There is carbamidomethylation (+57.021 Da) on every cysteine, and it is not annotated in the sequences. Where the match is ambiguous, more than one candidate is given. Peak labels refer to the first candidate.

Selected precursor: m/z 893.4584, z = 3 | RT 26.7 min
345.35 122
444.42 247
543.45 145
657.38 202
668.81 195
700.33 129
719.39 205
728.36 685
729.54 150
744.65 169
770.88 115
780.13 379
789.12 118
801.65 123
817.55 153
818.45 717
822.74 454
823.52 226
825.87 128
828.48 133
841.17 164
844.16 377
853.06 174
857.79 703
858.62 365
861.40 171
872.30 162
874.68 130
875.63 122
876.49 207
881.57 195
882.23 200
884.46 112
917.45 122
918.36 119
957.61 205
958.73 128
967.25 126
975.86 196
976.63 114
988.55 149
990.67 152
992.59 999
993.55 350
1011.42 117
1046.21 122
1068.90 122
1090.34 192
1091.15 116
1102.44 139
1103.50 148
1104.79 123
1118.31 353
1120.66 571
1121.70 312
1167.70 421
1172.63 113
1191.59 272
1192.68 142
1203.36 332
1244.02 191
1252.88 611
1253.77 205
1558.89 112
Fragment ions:
m/z 345.35: y3 +AVR
m/z 444.42: y4 +V
m/z 657.38: y6 +NV
m/z 728.36: y7 +A
m/z 992.59: y9 +TY
m/z 1120.66: y10 +Q
m/z 1191.59: y11 +A
m/z 861.40: y16²⁺
m/z 990.67: y18²⁺ +EE
m/z 1090.34: y20²⁺ +AK
m/z 828.48: b8
m/z 957.61: b9 +E
m/z 744.65: b14²⁺
m/z 1558.89: b15 +A
m/z 780.13: b15²⁺
m/z 844.16: b16²⁺ +Q
m/z 975.86: b18²⁺ +TY
m/z 1011.42: b19²⁺ +A
m/z 1068.90: b20²⁺ +N
m/z 1118.31: b21²⁺ +V
m/z 1167.70: b22²⁺ +V
m/z 1203.36: b23²⁺ +A
m/z 1252.88: b24²⁺ +V
m/z 770.88: b15-H2O²⁺
m/z 1172.63: a11
m/z 543.45: y5 or b10²⁺
m/z 729.54: y7+i
m/z 958.73: b9+i
m/z 993.55: y9+i
m/z 1121.70: y10+i
m/z 1192.68: y11+i
Putative IDs:
* VTDALAKEEKDSEAAQTYANVVAVR [0.99]
Modified residues: none | Formula: C114H188N32O42 | Mass error: -0.9 ppm | Matched intensity: 56% | Neutral mass: 2677.353 Da

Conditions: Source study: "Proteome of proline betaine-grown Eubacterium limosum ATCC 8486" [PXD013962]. organism=Eubacterium limosum. Recorded for this sample: strain: ATCC 8486; material: cells; medium: defined medium with 50 mM proline betaine; treatment: growth substrate proline betaine. Proteins were digested with trypsin. For these measurements the instrument was Orbitrap Fusion. Fragment tolerance: 0.5 m/z.